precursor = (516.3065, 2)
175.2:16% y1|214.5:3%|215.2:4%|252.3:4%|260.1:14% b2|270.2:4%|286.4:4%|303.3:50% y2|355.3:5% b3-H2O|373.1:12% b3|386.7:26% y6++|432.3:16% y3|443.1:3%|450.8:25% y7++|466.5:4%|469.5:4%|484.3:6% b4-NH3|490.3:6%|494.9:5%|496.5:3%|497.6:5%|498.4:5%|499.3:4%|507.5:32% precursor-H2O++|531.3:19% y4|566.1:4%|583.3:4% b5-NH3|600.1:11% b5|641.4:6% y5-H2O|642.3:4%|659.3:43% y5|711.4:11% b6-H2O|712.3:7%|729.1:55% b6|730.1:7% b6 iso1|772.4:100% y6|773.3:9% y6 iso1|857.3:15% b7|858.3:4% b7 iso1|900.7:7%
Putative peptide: MKLQVEKR
Reliability: firm
Modified residues: none; Explained intensity: 86%; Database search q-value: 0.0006; Protein match: Large ribosomal subunit protein bL25 (rplY, A0A2T5IE17); Residues: 1-8; Taxon: Trichococcus patagoniensis; Residues the ladder does not order: none

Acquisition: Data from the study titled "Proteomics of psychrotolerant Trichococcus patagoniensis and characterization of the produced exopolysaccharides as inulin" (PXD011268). The origin of the sample is Trichococcus patagoniensis. Peptides were generated by digestion with trypsin. The fragmentation method was CID, and the measurements were made on LTQ Orbitrap. The fragment scans are low resolution (about ±0.5 m/z).